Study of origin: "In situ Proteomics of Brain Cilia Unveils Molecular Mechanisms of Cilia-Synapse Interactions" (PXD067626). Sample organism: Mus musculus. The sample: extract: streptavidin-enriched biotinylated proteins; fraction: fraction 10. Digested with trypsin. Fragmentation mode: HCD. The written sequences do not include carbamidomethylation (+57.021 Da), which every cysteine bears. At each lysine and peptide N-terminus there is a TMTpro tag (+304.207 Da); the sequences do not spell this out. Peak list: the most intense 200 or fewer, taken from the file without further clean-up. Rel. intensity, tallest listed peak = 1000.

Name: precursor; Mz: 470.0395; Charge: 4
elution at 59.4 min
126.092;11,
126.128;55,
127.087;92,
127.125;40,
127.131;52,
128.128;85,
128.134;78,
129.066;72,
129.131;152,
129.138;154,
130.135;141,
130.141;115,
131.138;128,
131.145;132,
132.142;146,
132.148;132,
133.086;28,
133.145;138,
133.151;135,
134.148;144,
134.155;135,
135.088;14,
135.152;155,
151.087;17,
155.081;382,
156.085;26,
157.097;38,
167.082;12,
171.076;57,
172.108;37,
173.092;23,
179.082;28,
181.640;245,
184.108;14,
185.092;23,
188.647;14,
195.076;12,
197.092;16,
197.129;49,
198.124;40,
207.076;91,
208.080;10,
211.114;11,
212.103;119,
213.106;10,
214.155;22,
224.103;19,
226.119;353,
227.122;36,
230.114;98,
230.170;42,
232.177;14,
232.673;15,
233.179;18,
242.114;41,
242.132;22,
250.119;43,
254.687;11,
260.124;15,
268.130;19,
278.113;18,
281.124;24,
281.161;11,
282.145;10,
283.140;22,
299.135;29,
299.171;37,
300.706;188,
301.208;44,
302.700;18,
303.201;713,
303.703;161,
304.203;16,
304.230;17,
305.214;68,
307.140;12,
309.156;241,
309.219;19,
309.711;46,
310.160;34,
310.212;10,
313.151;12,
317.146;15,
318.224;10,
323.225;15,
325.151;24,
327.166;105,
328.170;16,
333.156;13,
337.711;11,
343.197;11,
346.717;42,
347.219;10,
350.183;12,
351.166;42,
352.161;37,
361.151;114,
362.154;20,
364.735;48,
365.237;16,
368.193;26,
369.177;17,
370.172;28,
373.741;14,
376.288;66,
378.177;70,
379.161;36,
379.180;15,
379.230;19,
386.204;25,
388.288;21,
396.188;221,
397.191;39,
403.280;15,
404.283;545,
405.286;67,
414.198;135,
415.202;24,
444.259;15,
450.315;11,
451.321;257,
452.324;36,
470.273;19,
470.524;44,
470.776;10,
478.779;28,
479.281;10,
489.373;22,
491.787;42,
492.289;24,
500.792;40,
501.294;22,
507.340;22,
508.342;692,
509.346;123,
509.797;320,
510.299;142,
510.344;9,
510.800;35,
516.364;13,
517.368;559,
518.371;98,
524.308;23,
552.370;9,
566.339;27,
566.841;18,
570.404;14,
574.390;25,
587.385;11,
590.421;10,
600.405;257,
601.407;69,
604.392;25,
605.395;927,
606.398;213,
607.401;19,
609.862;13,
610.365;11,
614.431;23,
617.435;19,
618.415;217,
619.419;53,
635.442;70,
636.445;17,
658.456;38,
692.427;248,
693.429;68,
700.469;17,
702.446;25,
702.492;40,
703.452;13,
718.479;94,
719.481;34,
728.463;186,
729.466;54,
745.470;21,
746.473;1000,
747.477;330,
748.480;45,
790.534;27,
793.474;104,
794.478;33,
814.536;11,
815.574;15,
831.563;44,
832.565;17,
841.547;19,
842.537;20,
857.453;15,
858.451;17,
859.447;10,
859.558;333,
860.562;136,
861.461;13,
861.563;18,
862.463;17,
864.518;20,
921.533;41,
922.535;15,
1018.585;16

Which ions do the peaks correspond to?
746.473: b4, 605.395: y3, 303.201: y3(2+), 508.342: y2, 517.368: b2, 404.283: b1, 155.081: int PG, 226.119: int PGA, 859.558: b5, 747.477: b4 M+1, 509.797: y8(2+), 600.405: b3-H2O, 451.321: y1, 692.427: y4, 618.415: b3, 606.398: y3 M+1, 728.463: b4-H2O, 303.703: y3(2+) M+1, 135.152: tag reporter, 129.138: tag reporter, 129.131: tag reporter, 132.142: tag reporter, 134.148: tag reporter, 510.299: y8(2+) M+1, 130.135: tag reporter, 133.145: tag reporter, 860.562: b5 M+1, 134.155: tag reporter, 133.151: tag reporter, 414.198: int PGATS, 131.145: tag reporter, 132.148: tag reporter, 131.138: tag reporter, 509.346: y2 M+1, 212.103: int TQ-H2O, 130.141: tag reporter, 327.166: int PGAT, 793.474: y5, 518.371: b2 M+1, 230.114: int TQ, 718.479: a4, 127.087: int PG-CO, 128.128: tag reporter, 128.134: tag reporter, 129.066: int GA, 601.407: b3-H2O M+1, 693.429: y4 M+1, 305.214: cleaved tag, 405.286: b1 M+1, 376.288: a1, 126.128: tag reporter, 729.466: b4-H2O M+1, 619.419: b3 M+1, 127.131: tag reporter, 748.480: b4 M+2, 831.563: a5, 346.717: y4(2+), 242.114: int SPG, 921.533: y7, 500.792: y8-H2O(2+), 127.125: tag reporter, 157.097: int SP-CO, 227.122: int PGA M+1, 452.324: y1 M+1, 510.800: y8(2+) M+2, 719.481: a4 M+1, 794.478: y5 M+1, 566.339: y9(2+), 156.085: int PG M+1, 415.202: int PGATS M+1, 185.092: int SP, 173.092: int AT, 501.294: y8-H2O(2+) M+1, 489.373: a2, 842.537: b5-NH3, 864.518: y6, 607.401: y3 M+2, 841.547: b5-H2O, 224.103: int SPG-H2O, 861.563: b5 M+2, 566.841: y9(2+) M+1, 832.565: a5 M+1, 1018.585: y8, 304.203: y3(2+) M+2, 328.170: int PGAT M+1, 317.146: int GATS, 922.535: y7 M+1, 260.124: int ATS, 167.082: int SP-H2O, 587.385: y3-H2O, 337.711: y4-H2O(2+), 343.197: int ITQ, 347.219: y4(2+) M+1, 213.106: int TQ-H2O M+1, 590.421: a3, 510.344: y2 M+2

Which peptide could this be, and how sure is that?
- VITQIPGATSPGK [99%]

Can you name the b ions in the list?
b1, b2, b3, b4 and b5.

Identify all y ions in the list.
y1, y2, y3, y4, y5, y6, y7, y8 and y9.

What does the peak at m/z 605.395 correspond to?
Peak m/z 605.395 -> y3: the last 3 residues (PGK), charge 1+.

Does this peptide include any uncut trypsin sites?
The peptide contains none.